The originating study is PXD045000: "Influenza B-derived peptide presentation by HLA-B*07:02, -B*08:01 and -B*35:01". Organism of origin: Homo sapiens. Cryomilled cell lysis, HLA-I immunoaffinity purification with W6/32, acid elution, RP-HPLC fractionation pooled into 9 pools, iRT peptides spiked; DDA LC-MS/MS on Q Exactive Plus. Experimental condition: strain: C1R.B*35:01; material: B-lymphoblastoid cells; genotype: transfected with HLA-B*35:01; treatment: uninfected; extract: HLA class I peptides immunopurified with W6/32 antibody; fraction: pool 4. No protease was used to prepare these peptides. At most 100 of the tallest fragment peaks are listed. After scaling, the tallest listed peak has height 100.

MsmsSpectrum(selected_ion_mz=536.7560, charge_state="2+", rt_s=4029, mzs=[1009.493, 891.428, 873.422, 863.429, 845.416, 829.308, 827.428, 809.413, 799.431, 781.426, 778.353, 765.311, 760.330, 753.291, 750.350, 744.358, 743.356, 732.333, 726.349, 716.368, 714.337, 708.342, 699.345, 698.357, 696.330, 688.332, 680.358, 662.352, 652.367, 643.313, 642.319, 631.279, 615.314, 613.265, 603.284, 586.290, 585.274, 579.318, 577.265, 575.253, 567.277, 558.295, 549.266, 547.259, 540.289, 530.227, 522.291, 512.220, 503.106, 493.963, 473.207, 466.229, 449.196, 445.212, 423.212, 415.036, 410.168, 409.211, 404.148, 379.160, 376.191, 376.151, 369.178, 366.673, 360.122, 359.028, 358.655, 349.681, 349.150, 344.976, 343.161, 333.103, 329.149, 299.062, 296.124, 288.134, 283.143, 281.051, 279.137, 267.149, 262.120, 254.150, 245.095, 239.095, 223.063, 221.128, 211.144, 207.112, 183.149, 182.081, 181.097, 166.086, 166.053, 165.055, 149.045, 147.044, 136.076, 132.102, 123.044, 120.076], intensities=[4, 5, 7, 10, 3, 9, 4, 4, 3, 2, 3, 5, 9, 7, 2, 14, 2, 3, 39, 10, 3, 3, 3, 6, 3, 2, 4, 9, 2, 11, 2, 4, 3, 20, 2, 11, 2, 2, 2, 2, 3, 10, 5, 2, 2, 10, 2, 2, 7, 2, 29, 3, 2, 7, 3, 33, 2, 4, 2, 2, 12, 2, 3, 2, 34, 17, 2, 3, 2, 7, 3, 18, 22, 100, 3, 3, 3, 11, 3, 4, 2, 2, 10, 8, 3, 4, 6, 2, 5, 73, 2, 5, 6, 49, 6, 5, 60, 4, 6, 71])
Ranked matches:
  LPM(ox)DLGTFY, probability 0.99
Mods: oxidation on M3
Bonds covered: 6 of 8
Measured neutral mass: 1071.497 Da
Interpreted peaks:
- 182.081: y1
- 136.076: imm Y
- 726.349: b7-H2O
- 360.122: int(PM(ox)D)
- 473.207: b4
- 329.149: y2
- 744.358: b7
- 586.290: b5
- 643.313: b6
- 716.368: a7
- 558.295: a5
- 863.429: a8
- 530.227: int(PM(ox)DLG)
- 873.422: b8-H2O
- 445.212: a4
- 211.144: b2
- 183.149: a2
- 891.428: b8
- 409.211: b4-CH4SO
- 680.358: b7-CH4SO
- 631.279: int(PM(ox)DLGT)
- 827.428: b8-CH4SO
- 615.314: a6
- 522.291: b5-CH4SO
- 376.151: int(M(ox)DL)